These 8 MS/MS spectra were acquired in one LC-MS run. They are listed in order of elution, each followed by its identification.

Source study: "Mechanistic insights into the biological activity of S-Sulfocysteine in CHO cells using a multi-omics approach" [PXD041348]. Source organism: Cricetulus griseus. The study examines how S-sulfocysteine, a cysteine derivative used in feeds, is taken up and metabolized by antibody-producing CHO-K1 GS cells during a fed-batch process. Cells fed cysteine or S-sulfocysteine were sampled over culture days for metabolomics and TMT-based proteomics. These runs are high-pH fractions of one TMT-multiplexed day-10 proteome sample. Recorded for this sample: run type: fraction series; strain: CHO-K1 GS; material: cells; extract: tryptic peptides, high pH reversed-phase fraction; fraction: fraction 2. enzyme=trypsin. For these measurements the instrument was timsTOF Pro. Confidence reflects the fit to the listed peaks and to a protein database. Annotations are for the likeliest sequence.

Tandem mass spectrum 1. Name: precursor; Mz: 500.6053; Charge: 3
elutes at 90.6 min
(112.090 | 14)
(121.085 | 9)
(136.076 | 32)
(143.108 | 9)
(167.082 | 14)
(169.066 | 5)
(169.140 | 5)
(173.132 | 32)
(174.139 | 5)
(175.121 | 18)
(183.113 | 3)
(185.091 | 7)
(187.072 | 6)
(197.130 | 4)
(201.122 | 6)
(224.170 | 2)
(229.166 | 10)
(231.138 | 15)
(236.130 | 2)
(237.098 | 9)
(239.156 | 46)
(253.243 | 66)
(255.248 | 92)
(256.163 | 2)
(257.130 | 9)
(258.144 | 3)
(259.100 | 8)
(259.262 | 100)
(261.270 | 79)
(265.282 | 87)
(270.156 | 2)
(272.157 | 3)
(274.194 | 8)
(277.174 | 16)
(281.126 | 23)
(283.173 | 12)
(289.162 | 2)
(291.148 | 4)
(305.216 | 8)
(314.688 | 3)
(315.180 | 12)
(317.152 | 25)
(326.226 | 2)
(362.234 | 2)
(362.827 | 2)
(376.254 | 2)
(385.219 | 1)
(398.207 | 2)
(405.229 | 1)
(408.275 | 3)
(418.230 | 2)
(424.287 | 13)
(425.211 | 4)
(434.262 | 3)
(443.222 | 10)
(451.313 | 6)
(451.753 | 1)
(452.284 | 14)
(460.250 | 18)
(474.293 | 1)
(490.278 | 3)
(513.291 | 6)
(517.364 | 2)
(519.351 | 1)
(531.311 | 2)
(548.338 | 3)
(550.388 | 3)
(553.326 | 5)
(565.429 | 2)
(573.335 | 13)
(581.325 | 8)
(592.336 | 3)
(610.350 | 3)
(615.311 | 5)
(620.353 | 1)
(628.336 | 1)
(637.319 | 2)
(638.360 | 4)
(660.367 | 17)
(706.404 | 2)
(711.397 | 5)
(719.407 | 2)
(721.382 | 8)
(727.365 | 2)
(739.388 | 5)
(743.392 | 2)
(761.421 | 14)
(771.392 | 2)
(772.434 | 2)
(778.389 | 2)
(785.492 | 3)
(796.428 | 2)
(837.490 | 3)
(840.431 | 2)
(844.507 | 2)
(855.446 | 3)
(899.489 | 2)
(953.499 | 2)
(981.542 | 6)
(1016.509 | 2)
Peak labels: 175.121 is y1, 305.216 is whole tag, 385.219 is y3-H2O, 424.287 is a1, 443.222 is y4-NH3, 452.284 is b1, 460.250 is y4, 553.326 is a2, 573.335 is y5, 581.325 is b2, 610.350 is a3, 660.367 is y6, 711.397 is a4, 721.382 is b4-H2O, 739.388 is b4, 743.392 is y7-H2O, 761.421 is y7, 840.431 is b5
Candidate peptides:
1. [TMTpro]-FEGTTSLGEVR (prob. 90%)
Intensity explained: 15%
Bond coverage: 7 of 10

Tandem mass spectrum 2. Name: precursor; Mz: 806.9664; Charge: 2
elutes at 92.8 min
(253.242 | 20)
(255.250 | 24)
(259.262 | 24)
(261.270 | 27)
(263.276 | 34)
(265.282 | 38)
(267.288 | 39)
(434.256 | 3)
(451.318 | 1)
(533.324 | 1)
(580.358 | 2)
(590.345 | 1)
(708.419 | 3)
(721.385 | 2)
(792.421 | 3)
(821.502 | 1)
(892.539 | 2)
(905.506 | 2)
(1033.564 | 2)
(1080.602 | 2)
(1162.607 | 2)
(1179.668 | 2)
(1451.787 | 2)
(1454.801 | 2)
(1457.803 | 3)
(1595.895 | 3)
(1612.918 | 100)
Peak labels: 434.256 is b1, 451.318 is y1, 533.324 is b2, 580.358 is y2, 590.345 is b3, 708.419 is y3, 721.385 is b4, 792.421 is b5, 821.502 is y4, 892.539 is y5, 905.506 is b6, 1033.564 is b7, 1080.602 is y7, 1162.607 is b8, 1179.668 is y8, 1612.918 is parent
Candidate peptides:
1. [TMTpro]-EVGMALQEK[TMTpro] (prob. 90%)
Intensity explained: 37%
Bond coverage: 8 of 8

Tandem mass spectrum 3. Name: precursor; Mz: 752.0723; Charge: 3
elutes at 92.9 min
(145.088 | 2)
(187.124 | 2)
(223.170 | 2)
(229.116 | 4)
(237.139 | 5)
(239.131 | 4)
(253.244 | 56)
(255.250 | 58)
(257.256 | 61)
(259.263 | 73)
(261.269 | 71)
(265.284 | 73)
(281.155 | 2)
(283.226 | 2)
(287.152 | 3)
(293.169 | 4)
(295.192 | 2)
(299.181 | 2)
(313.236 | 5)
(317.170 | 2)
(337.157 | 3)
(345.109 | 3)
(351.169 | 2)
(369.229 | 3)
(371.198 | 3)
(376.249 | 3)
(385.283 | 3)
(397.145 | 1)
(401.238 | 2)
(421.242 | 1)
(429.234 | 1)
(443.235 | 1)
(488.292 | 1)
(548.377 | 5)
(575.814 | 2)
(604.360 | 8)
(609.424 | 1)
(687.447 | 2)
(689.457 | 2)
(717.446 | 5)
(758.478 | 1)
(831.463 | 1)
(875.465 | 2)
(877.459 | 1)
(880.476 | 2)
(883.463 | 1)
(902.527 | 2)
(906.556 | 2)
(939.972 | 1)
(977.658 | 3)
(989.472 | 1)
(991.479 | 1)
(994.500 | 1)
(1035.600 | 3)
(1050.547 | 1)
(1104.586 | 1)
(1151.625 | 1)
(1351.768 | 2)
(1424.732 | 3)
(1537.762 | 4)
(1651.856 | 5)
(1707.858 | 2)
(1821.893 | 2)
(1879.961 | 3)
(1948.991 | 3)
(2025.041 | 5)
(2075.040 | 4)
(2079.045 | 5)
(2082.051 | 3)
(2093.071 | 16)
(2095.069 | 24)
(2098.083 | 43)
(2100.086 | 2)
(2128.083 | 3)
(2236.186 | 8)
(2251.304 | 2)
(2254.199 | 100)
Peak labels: 376.249 is b1, 548.377 is y2, 575.814 is y7++, 604.360 is b3, 687.447 is y3-NH3, 689.457 is a4, 717.446 is b4, 758.478 is y4-NH3, 902.527 is b6, 906.556 is y5, 939.972 is y14++, 1035.600 is y6, 1104.586 is b8, 1537.762 is y11, 2254.199 is parent
Candidate peptides:
1. [TMTpro]-ALDINASDDEMARPK[TMTpro] (prob. 90%)
Intensity explained: 18%
Bond coverage: 8 of 14

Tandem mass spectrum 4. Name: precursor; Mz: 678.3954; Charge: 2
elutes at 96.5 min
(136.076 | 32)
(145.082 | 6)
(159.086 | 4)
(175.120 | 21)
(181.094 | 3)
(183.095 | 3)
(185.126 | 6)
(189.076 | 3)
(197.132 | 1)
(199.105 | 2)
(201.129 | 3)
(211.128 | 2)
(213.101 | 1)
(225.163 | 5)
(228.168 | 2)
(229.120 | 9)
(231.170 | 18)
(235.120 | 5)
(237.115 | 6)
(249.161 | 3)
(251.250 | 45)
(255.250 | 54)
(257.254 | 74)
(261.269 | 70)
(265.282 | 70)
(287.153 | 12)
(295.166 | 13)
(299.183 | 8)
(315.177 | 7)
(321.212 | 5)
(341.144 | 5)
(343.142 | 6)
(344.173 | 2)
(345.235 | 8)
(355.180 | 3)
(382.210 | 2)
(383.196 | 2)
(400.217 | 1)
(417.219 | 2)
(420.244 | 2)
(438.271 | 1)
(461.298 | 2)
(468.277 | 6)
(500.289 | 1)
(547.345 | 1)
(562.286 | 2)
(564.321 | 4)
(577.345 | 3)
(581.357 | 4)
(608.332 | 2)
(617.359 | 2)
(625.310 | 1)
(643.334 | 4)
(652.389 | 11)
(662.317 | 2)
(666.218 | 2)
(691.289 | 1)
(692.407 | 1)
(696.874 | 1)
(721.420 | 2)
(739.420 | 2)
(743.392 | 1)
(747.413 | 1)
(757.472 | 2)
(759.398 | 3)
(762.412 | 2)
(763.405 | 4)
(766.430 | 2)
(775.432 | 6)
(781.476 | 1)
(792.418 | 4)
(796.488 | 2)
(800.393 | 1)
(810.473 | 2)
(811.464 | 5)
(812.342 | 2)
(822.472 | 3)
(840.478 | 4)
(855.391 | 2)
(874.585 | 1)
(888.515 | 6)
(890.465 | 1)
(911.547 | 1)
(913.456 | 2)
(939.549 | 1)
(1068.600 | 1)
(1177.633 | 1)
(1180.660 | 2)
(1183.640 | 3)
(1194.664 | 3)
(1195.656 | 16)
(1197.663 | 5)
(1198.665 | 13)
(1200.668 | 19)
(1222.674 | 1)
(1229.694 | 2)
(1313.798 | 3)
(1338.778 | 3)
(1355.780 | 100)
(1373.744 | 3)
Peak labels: 136.076 is imm Y, 175.120 is y1, 400.217 is y3-NH3, 468.277 is b1, 581.357 is b2, 617.359 is y5, 652.389 is b3, 721.420 is b4-H2O, 739.420 is b4, 775.432 is y7, 822.472 is b5-H2O, 840.478 is b5, 888.515 is y8, 911.547 is a6, 939.549 is b6, 1068.600 is b7, 1355.780 is parent
Candidate peptides:
1. [TMTpro]-YIASTVELR (prob. 90%)
Intensity explained: 25%
Bond coverage: 8 of 8

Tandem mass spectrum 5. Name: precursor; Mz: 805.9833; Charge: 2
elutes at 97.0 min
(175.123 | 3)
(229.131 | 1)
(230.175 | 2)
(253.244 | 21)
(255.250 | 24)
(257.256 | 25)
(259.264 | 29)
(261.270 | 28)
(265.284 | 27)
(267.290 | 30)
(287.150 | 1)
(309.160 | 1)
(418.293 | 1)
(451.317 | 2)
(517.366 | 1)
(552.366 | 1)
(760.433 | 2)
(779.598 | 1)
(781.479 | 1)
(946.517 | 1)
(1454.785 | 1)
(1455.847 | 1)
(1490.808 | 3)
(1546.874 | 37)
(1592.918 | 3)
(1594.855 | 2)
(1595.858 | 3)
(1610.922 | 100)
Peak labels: 418.293 is b1, 451.317 is y1, 517.366 is b2, 552.366 is y2, 946.517 is b6
Candidate peptides:
1. [TMTpro]-LVGDEQLTK[TMTpro] (prob. 90%)
Intensity explained: 2%
Bond coverage: 5 of 8

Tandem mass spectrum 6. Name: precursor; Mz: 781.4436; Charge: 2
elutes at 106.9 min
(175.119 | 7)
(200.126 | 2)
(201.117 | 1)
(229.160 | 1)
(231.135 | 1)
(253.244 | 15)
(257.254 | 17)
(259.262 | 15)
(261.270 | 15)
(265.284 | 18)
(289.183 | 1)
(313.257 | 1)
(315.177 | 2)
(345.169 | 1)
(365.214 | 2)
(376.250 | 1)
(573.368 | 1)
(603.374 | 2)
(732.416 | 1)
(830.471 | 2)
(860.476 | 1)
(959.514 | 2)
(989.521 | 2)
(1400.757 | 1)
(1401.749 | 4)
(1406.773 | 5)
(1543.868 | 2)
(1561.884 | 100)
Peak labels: 175.119 is y1, 376.250 is b1, 573.368 is y5, 603.374 is b3, 732.416 is b4, 830.471 is y7, 860.476 is b5, 959.514 is y8, 989.521 is b6, 1561.884 is parent
Candidate peptides:
1. [TMTpro]-AQVEQELTALR (prob. 90%)
Intensity explained: 53%
Bond coverage: 6 of 10

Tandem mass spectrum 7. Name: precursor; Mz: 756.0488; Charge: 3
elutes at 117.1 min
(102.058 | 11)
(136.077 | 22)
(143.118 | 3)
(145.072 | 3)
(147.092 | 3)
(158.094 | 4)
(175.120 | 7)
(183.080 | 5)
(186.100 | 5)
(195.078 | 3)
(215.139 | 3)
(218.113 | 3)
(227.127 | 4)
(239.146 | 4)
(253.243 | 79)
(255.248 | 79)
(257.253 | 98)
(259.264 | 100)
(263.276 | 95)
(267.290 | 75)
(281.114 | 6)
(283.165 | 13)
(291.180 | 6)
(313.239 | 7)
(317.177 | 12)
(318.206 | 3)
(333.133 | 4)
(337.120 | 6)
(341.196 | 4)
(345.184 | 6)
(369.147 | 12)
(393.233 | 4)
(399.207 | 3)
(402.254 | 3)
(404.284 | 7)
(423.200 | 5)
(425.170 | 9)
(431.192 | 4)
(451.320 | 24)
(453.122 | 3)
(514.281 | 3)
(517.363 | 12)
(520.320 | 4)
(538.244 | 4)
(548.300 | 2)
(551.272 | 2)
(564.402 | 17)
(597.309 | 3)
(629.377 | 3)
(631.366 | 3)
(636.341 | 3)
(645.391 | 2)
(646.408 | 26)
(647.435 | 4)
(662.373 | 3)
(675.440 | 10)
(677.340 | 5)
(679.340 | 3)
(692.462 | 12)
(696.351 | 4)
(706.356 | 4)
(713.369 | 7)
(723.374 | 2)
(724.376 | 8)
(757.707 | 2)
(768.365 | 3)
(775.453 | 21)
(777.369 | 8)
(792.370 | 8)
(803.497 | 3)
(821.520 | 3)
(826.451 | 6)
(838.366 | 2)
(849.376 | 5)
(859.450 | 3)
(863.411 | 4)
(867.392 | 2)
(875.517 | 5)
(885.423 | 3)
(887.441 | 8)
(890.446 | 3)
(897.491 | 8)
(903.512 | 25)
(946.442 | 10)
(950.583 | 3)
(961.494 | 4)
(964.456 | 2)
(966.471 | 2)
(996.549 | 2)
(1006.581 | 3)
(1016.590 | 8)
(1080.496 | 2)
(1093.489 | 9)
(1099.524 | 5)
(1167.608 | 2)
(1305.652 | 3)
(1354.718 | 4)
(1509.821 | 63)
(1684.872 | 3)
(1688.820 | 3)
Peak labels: 158.094 is y1-NH3, 175.120 is y1, 548.300 is b2, 677.340 is b3, 713.369 is y7-CH4SO, 777.369 is y7, 792.370 is b4, 826.451 is y8-CH4SO, 863.411 is b5, 890.446 is y8, 897.491 is y9-CH4SO, 946.442 is b6-H2O, 961.494 is y9, 964.456 is b6, 1093.489 is b7, 1305.652 is b9
Candidate peptides:
1. [TMTpro]-NEEDATELVALAQAM[Oxidation]NAR (prob. 90%)
Intensity explained: 8%
Bond coverage: 10 of 17

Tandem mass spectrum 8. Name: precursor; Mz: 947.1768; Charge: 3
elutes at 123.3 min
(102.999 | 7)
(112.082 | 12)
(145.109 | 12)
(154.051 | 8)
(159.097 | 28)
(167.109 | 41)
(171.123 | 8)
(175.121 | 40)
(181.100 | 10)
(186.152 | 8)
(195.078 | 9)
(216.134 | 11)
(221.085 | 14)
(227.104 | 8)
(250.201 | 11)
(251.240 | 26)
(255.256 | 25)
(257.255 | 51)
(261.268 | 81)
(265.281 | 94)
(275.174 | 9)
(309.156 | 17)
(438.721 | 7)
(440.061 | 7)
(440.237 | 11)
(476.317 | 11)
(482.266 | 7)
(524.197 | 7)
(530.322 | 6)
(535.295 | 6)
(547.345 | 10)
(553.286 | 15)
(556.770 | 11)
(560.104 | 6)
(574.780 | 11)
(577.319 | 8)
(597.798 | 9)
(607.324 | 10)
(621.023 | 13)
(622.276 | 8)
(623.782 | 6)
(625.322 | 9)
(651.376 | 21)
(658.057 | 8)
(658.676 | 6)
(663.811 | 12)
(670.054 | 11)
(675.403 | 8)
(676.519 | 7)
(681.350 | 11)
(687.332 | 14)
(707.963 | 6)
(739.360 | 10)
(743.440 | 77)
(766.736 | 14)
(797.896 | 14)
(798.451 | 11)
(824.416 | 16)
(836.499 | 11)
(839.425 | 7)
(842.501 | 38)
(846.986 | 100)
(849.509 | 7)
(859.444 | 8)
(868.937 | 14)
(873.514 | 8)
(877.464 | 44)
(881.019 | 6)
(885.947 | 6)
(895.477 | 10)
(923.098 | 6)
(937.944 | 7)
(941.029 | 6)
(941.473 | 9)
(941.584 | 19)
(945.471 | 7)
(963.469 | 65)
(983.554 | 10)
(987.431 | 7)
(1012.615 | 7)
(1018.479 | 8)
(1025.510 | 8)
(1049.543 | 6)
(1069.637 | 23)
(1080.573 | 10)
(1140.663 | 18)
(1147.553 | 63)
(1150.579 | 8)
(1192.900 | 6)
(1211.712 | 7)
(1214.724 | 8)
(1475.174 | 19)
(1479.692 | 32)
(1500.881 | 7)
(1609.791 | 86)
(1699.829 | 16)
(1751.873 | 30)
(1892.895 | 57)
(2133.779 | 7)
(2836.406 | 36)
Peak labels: 175.121 is y1, 577.319 is a3, 743.440 is y7, 798.451 is y17++, 842.501 is y8, 846.986 is y18++, 941.584 is y9, 945.471 is b7-H2O, 963.469 is b7, 1012.615 is y10, 1069.637 is y11, 1140.663 is y12, 1147.553 is b9, 1211.712 is y13, 1699.829 is b15
Candidate peptides:
1. [TMTpro]-DGQEAASPSPPSSLAAGAVVPTSVIAR (prob. 90%)
Intensity explained: 27%
Bond coverage: 11 of 26